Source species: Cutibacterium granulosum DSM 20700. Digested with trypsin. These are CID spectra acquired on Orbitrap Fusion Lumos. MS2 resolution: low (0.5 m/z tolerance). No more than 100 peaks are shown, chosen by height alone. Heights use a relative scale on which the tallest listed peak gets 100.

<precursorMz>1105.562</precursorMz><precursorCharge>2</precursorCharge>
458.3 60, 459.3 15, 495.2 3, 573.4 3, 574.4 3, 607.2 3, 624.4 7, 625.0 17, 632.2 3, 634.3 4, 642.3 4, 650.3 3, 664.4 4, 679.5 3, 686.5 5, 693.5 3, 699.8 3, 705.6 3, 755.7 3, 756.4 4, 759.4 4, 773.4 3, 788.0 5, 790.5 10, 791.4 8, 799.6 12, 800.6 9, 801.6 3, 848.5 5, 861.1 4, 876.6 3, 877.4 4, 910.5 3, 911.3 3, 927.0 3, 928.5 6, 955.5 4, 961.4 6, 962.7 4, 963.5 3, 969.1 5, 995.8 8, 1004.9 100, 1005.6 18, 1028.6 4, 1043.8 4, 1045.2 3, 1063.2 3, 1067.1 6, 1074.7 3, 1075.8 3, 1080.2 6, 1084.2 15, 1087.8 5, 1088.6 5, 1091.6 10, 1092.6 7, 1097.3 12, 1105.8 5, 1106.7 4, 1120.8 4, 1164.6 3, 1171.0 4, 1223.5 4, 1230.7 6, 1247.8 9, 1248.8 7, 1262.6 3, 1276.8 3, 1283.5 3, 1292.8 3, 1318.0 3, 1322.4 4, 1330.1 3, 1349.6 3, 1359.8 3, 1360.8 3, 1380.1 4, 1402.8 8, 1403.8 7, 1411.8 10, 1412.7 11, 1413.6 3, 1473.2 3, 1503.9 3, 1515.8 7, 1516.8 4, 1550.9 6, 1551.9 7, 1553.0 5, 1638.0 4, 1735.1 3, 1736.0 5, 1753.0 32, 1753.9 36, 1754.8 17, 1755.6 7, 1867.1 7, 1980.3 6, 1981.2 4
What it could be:
  SDSTTWLGDRYELLDIIGR 0.99
Molecular formula: C97H152N26O33; Intensity explained: 50%; Bonds covered: 10 of 18; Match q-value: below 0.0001; Precursor neutral mass: 2209.109 Da
Assignments: 458.3: y4, 459.3: y4+i, 573.4: y5, 624.4: y10(2+), 650.3: a6, 686.5: y6, 773.4: b7-H2O, 791.4: b7, 799.6: y7, 848.5: b8, 928.5: y8, 963.5: b9, 995.8: y17-H2O(2+), 1004.9: y17(2+), 1074.7: y9-NH3, 1091.6: y9, 1092.6: y9+i, 1230.7: y10-NH3, 1247.8: y10, 1248.8: y10+i, 1402.8: y12-NH3, 1403.8: y12-NH3+i, 1411.8: b12, 1638.0: b14, 1753.0: b15, 1753.9: b15+i